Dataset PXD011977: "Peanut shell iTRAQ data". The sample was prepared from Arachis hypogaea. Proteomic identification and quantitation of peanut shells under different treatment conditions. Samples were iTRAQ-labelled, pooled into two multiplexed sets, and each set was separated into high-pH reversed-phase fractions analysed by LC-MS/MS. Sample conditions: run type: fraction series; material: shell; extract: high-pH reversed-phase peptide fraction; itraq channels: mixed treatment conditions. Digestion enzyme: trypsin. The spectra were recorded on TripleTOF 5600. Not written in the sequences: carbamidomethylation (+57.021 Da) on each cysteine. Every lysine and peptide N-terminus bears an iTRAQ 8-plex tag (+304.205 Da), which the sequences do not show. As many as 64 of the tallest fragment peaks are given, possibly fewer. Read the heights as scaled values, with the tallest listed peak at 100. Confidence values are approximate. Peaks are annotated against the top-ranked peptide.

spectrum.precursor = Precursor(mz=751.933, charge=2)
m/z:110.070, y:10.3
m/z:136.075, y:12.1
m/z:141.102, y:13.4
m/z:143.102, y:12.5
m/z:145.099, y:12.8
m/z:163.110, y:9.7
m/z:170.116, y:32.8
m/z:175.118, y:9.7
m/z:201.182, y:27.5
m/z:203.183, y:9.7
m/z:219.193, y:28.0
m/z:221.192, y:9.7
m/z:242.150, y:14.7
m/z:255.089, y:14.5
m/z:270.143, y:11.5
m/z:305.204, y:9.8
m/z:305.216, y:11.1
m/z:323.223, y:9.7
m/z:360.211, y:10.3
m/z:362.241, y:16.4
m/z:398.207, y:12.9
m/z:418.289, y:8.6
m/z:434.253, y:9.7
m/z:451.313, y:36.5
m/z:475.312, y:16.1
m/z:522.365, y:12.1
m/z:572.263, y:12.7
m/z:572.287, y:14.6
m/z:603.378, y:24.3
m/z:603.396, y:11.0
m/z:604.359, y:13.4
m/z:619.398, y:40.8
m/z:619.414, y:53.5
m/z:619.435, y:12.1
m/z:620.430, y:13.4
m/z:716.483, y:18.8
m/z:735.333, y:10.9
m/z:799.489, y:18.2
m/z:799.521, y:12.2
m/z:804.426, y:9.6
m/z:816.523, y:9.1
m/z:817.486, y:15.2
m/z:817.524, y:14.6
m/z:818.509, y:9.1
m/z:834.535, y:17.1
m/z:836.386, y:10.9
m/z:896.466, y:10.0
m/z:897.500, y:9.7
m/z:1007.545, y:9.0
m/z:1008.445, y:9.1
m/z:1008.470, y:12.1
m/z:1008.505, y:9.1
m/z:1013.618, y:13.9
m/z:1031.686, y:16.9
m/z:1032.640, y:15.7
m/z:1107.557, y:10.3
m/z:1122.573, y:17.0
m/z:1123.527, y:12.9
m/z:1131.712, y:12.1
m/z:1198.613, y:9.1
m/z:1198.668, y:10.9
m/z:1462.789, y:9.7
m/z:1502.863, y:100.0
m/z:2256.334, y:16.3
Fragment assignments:
* 175.118 = y1
* 897.500 = y10
* 1502.863 = precursor
Candidate: TSILAAANPAGGR
Confidence in the match: 60%